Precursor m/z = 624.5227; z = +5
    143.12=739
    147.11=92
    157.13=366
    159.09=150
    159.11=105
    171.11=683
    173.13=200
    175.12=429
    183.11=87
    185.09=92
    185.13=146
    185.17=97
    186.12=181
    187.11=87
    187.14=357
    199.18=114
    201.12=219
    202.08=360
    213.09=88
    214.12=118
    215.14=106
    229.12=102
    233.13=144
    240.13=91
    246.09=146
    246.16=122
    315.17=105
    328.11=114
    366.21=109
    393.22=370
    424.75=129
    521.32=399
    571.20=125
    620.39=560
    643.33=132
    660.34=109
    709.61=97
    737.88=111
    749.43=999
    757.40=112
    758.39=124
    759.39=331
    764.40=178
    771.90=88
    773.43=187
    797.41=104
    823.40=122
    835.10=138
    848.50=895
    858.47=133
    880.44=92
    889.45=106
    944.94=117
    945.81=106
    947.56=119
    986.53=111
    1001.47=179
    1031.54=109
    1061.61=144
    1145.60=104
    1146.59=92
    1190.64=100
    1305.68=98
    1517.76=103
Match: VALSNMNVIDRKPYPDDENVVEVKFAR, very strong
Precursor error: -4.7 ppm
Bonds covered: 18 of 26
Measured neutral mass: 3117.577 Da
Stretches of unproven order: V1-A2, S4-M6, N7-V8, I9-D10, R11-K12, P13-Y14, P15-D16
Identified fragments: y6 at 749.43, y7 at 848.50, a2 at 143.12, b2 at 171.11, y5 at 620.39, y1 at 175.12, y4 at 521.32, y3 at 393.22, AL-CO internal at 157.13, SN internal at 202.08, y13++ at 759.39, LS internal at 201.12, LS-CO internal at 173.13, NV-CO internal at 186.12, AL internal at 185.13, NM internal at 246.09, y9 at 1061.61, y21+++ at 835.10, y7++ at 424.75, PDDEN internal at 571.20, y2 at 246.16, y8 at 947.56, NV internal at 214.12, PDD internal at 328.11, y17++ at 1031.54, y6-H2O++ at 366.21, y15++ at 889.45, y24+++ at 945.81, LSN internal at 315.17, y19++ at 1145.60, y13 at 1517.76, ID internal at 229.12, y10 at 1190.64, y11 at 1305.68, PD-CO internal at 185.09, y15-H2O++ at 880.44, PD internal at 213.09, LS-H2O internal at 183.11

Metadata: Source species: Equus caballus. Proteolysis: trypsin. Method used for fragmentation: HCD.